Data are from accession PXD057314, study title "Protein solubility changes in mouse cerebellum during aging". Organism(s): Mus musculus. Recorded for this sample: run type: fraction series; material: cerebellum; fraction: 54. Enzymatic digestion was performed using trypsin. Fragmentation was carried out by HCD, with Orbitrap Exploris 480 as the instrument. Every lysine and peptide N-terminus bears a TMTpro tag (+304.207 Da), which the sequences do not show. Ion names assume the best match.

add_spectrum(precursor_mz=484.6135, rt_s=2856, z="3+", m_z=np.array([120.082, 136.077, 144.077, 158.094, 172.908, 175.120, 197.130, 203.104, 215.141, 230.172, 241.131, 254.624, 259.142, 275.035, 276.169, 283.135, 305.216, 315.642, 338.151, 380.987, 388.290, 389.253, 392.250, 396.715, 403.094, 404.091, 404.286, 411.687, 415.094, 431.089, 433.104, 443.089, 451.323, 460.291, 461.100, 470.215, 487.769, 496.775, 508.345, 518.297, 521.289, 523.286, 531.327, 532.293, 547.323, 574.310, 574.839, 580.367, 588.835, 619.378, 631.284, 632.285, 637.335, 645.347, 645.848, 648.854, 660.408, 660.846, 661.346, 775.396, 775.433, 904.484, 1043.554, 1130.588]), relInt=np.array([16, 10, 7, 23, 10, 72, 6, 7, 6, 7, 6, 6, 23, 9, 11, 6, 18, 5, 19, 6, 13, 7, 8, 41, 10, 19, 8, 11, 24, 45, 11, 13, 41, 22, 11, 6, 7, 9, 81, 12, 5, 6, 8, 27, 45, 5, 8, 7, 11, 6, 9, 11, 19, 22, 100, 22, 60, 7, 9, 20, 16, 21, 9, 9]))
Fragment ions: y1-NH3 158.094; y1 175.120; y2-NH3 259.142; y2 276.169; cleaved tag 305.216; y3 389.253; b1 392.250; b4++ 396.715; y4 460.291; b6-H2O++ 487.769; b6++ 496.775; b7-H2O++ 523.286; b2-NH3 531.327; b7++ 532.293; y5 547.323; b8++ 588.835; y6 660.408; b4-NH3 775.396; y7 775.433; y8 904.484; y9-NH3 1043.554
ID: SREDLSALTR (99%)
PTMs: only the fixed ones; Theoretical neutral mass: 1450.8064 Da; Mass error: +8.4 ppm; Share of listed intensity explained: 41%; Species: Mus musculus; Order not shown by the fragments: none